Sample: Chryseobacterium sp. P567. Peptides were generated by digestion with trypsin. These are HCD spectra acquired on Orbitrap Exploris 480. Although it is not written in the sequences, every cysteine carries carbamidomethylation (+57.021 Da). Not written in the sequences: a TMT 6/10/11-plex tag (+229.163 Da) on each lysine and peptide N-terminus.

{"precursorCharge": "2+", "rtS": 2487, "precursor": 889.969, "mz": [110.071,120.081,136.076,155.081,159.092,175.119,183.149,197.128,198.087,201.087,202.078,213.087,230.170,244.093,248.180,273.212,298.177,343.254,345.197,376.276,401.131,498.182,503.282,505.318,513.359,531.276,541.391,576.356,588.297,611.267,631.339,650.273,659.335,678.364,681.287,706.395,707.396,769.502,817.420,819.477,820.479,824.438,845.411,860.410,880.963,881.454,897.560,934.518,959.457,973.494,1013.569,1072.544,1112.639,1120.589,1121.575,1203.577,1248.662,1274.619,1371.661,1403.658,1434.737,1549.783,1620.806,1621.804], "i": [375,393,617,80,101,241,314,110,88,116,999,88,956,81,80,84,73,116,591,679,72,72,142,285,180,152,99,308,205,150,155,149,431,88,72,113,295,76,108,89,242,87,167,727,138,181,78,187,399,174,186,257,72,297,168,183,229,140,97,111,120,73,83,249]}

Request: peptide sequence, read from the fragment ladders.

The precursor ion at m/z 889.969 carries charge 2+, so its neutral mass is 1777.923 Da.

With water plus a proton (19.018) as the starting point, the y ladder from the C-terminus reads:
y1 376.276: +357.258 = K(+229.16)
y2 505.318: +129.042 = E
y3 576.356: +71.038 = A
y4 707.396: +131.040 = M
y5 820.479: +113.083 = L/I
y6 934.518: +114.039 = N
y? 1248.662: +314.144 = a gap (could be Q + W, in either order)
y? 1434.737: +186.075 = W
Between the last y ion and the whole peptide (MH+): 344.19 = D with the terminal +229.16

b ladder, read from the N-terminal end, beginning with a proton (1.007):
b1 345.197: +344.190 = D with the terminal +229.16
b2 531.276: +186.079 = W
b3 588.297: +57.021 = G
b4 659.335: +71.038 = A
b5 845.411: +186.076 = W
b6 959.457: +114.046 = N
b7 1072.544: +113.087 = L/I
b8 1203.577: +131.033 = M
b9 1274.619: +71.042 = A
b10 1403.658: +129.039 = E
Delta (MH+ - H2O - last b): 357.26 = K(+229.16)

The assignment is DWGAWNLMAEK, and calculation gives its mass as 1777.923 Da. These steps cannot tell L from I.

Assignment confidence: 99%
Fragment annotation: 376.28 y_1 | 505.32 y_2 | 576.36 y_3 | 707.40 y_4 | 820.48 y_5 | 934.52 y_6 | 1248.66 y_9 | 1434.74 y_10 | 345.20 b_1 | 531.28 b_2 | 588.30 b_3 | 659.34 b_4 | 845.41 b_5 | 959.46 b_6 | 1072.54 b_7 | 1203.58 b_8 | 1274.62 b_9 | 1403.66 b_10 | 503.28 a_2 | 631.34 a_4 | 817.42 a_5 | 880.96 prec-H2O 2+ | 881.45 prec-NH3 2+ | 201.09 internal-AE | 159.09 immonium W | 230.17 intact tag